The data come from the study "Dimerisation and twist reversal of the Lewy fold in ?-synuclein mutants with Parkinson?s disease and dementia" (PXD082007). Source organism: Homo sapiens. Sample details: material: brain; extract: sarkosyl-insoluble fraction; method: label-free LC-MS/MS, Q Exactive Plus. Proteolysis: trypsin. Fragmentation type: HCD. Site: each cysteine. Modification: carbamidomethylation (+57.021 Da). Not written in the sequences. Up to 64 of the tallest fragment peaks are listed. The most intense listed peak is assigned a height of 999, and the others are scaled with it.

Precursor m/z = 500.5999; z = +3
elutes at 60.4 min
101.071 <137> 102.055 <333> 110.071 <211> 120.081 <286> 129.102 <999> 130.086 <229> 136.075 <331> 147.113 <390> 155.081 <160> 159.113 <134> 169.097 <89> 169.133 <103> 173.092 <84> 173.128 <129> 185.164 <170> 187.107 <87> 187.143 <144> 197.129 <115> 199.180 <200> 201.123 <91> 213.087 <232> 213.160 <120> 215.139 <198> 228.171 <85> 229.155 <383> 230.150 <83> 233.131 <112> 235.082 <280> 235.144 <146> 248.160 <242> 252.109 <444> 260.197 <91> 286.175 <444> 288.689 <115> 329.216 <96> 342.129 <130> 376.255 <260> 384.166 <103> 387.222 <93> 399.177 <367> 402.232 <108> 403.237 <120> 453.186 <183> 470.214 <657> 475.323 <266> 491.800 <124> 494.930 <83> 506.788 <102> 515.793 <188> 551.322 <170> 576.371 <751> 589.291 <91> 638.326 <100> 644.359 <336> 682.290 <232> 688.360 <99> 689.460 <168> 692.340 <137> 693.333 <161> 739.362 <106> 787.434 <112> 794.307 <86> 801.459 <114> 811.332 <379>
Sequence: NHFAPDELTVKTK
How sure: 99%
Modified residues: none
Explained intensity: 64%
Bonds covered: 10 of 12
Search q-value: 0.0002
Species: Homo sapiens
Observed mass: 1498.778 Da
Termini: one end was not made by the enzyme
Explained peaks: [(102.055, "imm E"), (110.071, "imm H"), (120.081, "imm F"), (129.102, "y1-H2O"), (130.086, "y1-NH3"), (147.113, "y1"), (169.097, "int. AP"), (173.128, "int. TV-CO"), (187.143, "int. LT-CO"), (197.129, "int. LT-H2O"), (201.123, "int. TV"), (213.087, "int. PD"), (215.139, "int. LT"), (228.171, "int. VK"), (230.150, "y2-H2O"), (235.082, "b2-NH3"), (248.160, "y2"), (252.109, "b2"), (288.689, "y5(2+)"), (329.216, "int. TVK"), (342.129, "int. PDE"), (376.255, "y3"), (399.177, "b3"), (453.186, "b4-NH3"), (470.214, "b4"), (475.323, "y4"), (506.788, "y9-H2O(2+)"), (515.793, "y9(2+)"), (576.371, "y5"), (682.290, "b6"), (689.460, "y6"), (794.307, "b7-NH3"), (811.332, "b7")]